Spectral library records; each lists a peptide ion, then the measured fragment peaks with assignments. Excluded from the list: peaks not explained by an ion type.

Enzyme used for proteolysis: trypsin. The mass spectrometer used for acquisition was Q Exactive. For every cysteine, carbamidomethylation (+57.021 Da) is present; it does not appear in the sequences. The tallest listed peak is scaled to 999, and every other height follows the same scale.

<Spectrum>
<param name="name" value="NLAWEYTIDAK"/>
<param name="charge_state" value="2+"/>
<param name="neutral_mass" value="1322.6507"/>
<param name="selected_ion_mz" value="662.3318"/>
<mass_to_charge>102.05 129.10 130.09 136.08 147.11 159.09 187.14 200.14 201.12 211.11 215.14 218.15 228.13 247.11 258.12 265.12 282.14 293.11 299.17 316.13 330.16 333.18 387.16 446.26 479.19 493.23 547.30 710.38 821.40 839.41 1025.49 1096.52</mass_to_charge>
<int>76 223 74 220 194 249 122 999 20 177 57 259 569 30 155 117 72 32 252 156 73 226 88 69 41 28 102 138 31 123 48 114</int>
<annotation>"imm. E" "y1-H2O" "y1-NH3" "imm. Y" "y1" "imm. W" "TI-CO internal" "a2" "y2-NH3" "b2-NH3" "TI internal" "y2" "b2" "YT-H2O internal" "AW internal" "YT internal" "b3-NH3" "EY internal" "b3" "WE internal" "TID internal" "y3" "AWE internal" "y4" "WEY internal" "YTID internal" "y5" "y6" "y7-H2O" "y7" "y8" "y9"</annotation>
</Spectrum>
Chance of being right: 99%

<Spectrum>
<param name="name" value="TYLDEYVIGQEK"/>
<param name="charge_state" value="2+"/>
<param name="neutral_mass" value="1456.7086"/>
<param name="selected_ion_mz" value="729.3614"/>
<mass_to_charge>101.07 102.06 129.10 130.09 136.08 147.11 185.16 186.09 201.12 213.16 229.12 237.12 245.08 247.10 258.11 258.14 265.12 276.15 293.11 315.13 358.16 386.20 387.19 392.18 408.14 428.21 444.21 461.23 493.23 507.21 521.22 557.29 574.32 673.38 836.44 965.49 1080.51 1193.59</mass_to_charge>
<int>121 19 112 50 320 68 20 23 58 20 67 999 60 24 22 65 283 65 24 21 18 20 30 23 77 20 20 257 31 56 14 15 174 95 63 27 87 128</int>
<annotation>"imm. Q" "imm. E" "y1-H2O" "y1-NH3" "imm. Y" "y1" "VI-CO internal" "GQ internal" "LD-CO internal" "VI internal" "LD internal" "a2" "DE internal" "b2-H2O" "QE internal" "y2-H2O" "b2" "y2" "EY internal" "GQE internal" "LDE internal" "y3-H2O" "y3-NH3" "YLD internal" "DEY internal" "IGQE internal" "y4-NH3" "y4" "b4" "DEYV internal" "YLDE internal" "y5-NH3" "y5" "y6" "y7" "y8" "y9" "y10"</annotation>
</Spectrum>
Chance of being right: 99%